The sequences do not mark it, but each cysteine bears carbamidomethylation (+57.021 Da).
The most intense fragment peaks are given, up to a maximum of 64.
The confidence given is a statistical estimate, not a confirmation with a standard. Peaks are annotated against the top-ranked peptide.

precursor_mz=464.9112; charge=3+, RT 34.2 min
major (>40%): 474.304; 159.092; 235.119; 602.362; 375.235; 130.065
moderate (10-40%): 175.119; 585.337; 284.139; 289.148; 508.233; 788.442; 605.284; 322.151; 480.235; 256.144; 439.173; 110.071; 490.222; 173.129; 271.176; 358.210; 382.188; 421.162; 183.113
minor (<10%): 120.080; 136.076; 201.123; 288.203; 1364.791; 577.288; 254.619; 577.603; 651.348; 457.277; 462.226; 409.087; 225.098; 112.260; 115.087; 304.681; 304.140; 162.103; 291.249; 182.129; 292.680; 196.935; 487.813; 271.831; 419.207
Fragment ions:
175.12: y1 +R
288.20: y2 +L
375.24: y3 +S
474.30: y4 +V
602.36: y5 +Q
788.44: y6 +W
235.12: b2 +PH
322.15: b3 +S
508.23: b4 +W
254.62: b4 2+
605.28: b5 +P
271.18: y2-NH3
358.21: y3-NH3
457.28: y4-NH3
585.34: y5-NH3
292.68: y5-H2O 2+
304.14: b3-H2O
490.22: b4-H2O
480.24: a4
577.29: a5
173.13: int. SL-CO
183.11: int. SL-H2O
201.12: int. SL
225.10: int. HS
256.14: int. WP-CO
284.14: int. WP
110.07: H immonium
159.09: W immonium
Matches: {"PHSWPWQVSLR": "99%"}
Modified residues: none
Monoisotopic mass: 1391.7099 Da
Share of listed intensity explained: 74%
Bonds covered: 9 of 10
Precursor neutral mass: 1391.712 Da
Residues the ladder does not order: P1-H2

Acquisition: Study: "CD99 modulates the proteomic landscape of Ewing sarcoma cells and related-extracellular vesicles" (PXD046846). Species of origin: Homo sapiens. Sample conditions: strain: TC-71; material: extracellular vesicles from cell culture medium; health: Ewing sarcoma; medium: IMDM with 10% vesicle-depleted fetal bovine serum; time: 24 h conditioning; extract: RIPA lysate, tryptic digest. Digestion of the proteins employed trypsin. The instrument in this experiment was Q Exactive.